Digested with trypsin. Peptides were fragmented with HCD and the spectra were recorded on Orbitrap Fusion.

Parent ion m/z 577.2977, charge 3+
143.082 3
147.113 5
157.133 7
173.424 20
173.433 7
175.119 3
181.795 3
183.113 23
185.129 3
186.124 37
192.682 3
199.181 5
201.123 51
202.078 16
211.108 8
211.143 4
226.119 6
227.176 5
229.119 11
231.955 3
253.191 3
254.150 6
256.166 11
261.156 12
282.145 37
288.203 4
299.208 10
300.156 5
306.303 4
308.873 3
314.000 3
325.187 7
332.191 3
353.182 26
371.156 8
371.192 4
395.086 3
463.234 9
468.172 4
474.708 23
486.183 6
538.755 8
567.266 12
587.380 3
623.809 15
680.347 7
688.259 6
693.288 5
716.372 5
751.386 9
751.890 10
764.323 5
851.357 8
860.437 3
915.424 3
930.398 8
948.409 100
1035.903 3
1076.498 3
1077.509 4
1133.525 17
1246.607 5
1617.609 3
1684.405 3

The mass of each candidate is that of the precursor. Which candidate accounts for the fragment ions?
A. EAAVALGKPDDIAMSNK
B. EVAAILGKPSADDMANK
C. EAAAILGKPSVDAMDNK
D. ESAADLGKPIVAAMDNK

It is B, EVAAILGKPSADDMANK.

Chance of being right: 0.99
Peak annotations: 143.082 AA internal, 147.113 y1+, 157.133 AI-CO internal, 185.129 AI internal, 186.124 GK internal, 199.181 IL-CO internal, 201.123 a2+, 211.108 b2-H2O+, 227.176 IL internal, 229.119 b2+, 256.166 AAI internal, 261.156 y2+, 282.145 b3-H2O+, 299.208 LGK internal, 300.156 b3+, 332.191 y3+, 353.182 b4-H2O+, 371.156 PSAD internal, 371.192 b4+, 463.234 y4+, 474.708 y9++, 486.183 PSADD internal, 538.755 y10++, 567.266 y11++, 623.809 y12++, 680.347 y13++, 693.288 y6+, 751.386 y15++, 751.890 y15++ isotope, 764.323 y7+, 851.357 y8+, 930.398 y9-H2O+, 948.409 y9+, 1076.498 y10+, 1077.509 y10+ isotope, 1133.525 y11+, 1246.607 y12+